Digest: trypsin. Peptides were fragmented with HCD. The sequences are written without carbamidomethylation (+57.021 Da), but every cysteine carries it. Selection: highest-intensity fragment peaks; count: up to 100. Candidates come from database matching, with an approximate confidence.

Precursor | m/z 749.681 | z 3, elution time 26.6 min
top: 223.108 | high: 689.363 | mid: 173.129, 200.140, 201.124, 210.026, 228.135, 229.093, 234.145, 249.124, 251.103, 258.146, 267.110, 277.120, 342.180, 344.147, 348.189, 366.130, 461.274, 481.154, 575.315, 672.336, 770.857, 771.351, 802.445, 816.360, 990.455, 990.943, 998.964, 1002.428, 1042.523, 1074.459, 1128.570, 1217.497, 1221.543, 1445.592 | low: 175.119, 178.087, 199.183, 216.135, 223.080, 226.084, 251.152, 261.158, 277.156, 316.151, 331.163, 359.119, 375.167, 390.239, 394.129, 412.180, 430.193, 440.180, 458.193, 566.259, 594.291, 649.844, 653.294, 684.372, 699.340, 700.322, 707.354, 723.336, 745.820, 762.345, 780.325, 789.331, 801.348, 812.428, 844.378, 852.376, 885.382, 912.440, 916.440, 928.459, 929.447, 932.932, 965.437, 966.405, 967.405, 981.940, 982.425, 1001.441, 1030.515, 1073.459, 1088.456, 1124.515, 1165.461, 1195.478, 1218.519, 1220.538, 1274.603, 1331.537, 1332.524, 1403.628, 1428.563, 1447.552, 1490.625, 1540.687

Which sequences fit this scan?
SYDDIIHEDENNINNLNSK (99%)

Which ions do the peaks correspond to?
int NI-CO = 200.140; y2-H2O = 216.135; a2 = 223.108; int NI = 228.135; int NN = 229.093; y2 = 234.145; b2 = 251.103; int IH = 251.152; int HE = 267.110; y3-NH3 = 331.163; int NNI = 342.180; int DDI = 344.147; y3 = 348.189; int DEN = 359.119; b3 = 366.130; y4 = 461.274; b4 = 481.154; y5 = 575.315; y6-NH3 = 672.336; y6 = 689.363; y13-NH3²⁺ = 762.345; y13²⁺ = 770.857; y7 = 802.445; b7 = 844.378; b15-NH3²⁺ = 885.382; y16-NH3²⁺ = 932.932; y17-NH3²⁺ = 990.455; y17²⁺ = 998.964; y9 = 1030.515; b9 = 1088.456; b10 = 1217.497; y11 = 1274.603; b11 = 1331.537; y12 = 1403.628; b12-NH3 = 1428.563; b12 = 1445.592; y13 = 1540.687

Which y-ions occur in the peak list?
y2, y3, y4, y5, y6, y7, y9, y11, y12, y13 and y17.